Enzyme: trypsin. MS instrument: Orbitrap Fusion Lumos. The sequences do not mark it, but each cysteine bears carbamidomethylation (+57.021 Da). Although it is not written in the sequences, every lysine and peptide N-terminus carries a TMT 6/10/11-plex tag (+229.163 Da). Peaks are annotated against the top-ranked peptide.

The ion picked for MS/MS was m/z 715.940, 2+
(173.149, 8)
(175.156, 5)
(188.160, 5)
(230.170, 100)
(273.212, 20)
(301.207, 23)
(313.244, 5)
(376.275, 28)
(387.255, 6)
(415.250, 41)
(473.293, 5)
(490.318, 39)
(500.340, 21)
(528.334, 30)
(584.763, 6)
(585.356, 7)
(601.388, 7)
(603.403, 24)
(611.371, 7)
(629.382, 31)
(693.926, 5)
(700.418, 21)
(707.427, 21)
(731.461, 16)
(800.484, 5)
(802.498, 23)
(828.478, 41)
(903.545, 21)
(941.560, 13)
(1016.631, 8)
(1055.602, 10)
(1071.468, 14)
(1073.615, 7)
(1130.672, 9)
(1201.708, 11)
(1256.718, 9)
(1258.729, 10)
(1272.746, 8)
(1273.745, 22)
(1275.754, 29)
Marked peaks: intact tag (230.170), b2 (415.250), b6 (828.478), y2 (490.318), b4 (629.382), b3 (528.334), y1 (376.275), y3 (603.403), b1 (301.207), y5 (802.498), y6 (903.545), b5 (700.418), prec-NH3^2 (707.427), a3 (500.340), a1 (273.212), y4 (731.461), b7 (941.560), b8 (1055.602), y8 (1130.672), y7 (1016.631), a4 (601.388), b4-H2O (611.371), a2 (387.255), y2-NH3 (473.293), a6 (800.484)
Candidate sequences: {"ANLTAQINK": 0.99}
PTMs: only the fixed ones; Explained intensity: 79%; Precursor neutral mass: 1429.865 Da; Residues whose order the peaks leave open: none